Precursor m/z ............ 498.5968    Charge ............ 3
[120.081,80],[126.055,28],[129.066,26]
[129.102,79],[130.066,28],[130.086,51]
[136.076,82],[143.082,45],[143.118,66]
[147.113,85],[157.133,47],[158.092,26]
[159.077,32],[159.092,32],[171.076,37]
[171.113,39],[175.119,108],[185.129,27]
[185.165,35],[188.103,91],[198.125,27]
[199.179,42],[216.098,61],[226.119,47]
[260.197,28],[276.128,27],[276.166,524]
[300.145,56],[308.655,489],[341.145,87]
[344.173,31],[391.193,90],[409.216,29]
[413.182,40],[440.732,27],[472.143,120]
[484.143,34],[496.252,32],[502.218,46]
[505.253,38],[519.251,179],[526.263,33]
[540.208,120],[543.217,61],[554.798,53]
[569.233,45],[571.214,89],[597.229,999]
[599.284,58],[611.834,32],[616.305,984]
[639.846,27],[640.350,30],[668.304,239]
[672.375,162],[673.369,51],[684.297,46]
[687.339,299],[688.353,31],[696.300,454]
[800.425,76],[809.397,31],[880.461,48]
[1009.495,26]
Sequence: NTGLVEAHPEWLK
ID confidence: favoured
Neutral mass: 1492.769 Da
Labelled peaks: 129.102 (y1-H2O); 130.086 (y1-NH3); 147.113 (y1); 159.092 (W immonium); 188.103 (a2); 216.098 (b2); 260.197 (y2); 440.732 (y7++); 496.252 (y8-H2O++); 505.253 (y8++); 554.798 (y9++); 639.846 (y11++); 640.350 (y11++ isotope); 672.375 (y5); 880.461 (y7); 1009.495 (y8)

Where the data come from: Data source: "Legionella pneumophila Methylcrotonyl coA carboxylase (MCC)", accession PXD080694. Species in the dataset: Legionella pneumophila subsp. pneumophila and Legionella pneumophila subsp. pneumophila str. Philadelphia 1. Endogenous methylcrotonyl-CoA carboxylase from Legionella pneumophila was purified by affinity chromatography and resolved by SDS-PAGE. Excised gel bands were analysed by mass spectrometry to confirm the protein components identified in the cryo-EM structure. StrepXT affinity purification, SDS-PAGE, gel band excision, digestion, LC-MS/MS on Orbitrap Exploris 240. Sample conditions: strain: Philadelphia 1 (ATCC 33152); extract: StrepXT affinity purification, SDS-PAGE gel band. Protease: trypsin. The mass spectrometer used for acquisition was Orbitrap Exploris 240.